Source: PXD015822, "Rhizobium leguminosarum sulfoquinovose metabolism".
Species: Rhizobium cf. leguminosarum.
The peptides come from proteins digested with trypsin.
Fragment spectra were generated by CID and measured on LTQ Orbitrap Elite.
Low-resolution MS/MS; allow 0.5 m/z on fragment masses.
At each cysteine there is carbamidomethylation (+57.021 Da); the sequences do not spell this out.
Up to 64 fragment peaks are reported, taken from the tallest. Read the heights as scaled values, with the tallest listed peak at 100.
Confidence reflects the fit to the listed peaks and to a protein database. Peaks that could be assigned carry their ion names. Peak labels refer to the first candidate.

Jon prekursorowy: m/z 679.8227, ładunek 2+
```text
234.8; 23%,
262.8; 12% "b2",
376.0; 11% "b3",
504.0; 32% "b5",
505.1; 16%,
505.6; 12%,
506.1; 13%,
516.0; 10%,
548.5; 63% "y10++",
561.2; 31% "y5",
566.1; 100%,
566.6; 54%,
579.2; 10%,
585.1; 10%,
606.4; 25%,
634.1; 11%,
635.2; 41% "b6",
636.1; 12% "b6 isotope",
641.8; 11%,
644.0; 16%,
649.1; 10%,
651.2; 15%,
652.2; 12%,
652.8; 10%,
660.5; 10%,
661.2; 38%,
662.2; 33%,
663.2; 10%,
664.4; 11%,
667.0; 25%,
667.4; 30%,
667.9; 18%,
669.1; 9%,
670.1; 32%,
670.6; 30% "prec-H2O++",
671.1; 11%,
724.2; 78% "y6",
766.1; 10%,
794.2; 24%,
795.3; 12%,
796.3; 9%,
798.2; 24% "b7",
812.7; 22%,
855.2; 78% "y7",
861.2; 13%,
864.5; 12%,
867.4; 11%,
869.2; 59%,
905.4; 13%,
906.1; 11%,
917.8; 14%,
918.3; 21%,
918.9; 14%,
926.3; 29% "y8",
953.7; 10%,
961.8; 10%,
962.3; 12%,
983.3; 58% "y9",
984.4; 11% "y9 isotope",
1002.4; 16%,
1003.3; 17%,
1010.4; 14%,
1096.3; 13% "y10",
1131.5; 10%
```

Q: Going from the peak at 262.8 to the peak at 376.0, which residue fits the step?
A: Delta = 113.2; match: leucine or isoleucine (L/I) (residue mass 113.1).

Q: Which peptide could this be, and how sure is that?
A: DFLGAMYDTGIR
Reliability: confident

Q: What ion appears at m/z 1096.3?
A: That peak, m/z 1096.3, is y10: the last 10 residues (LGAMYDTGIR), charge 1+.

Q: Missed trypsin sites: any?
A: It has none.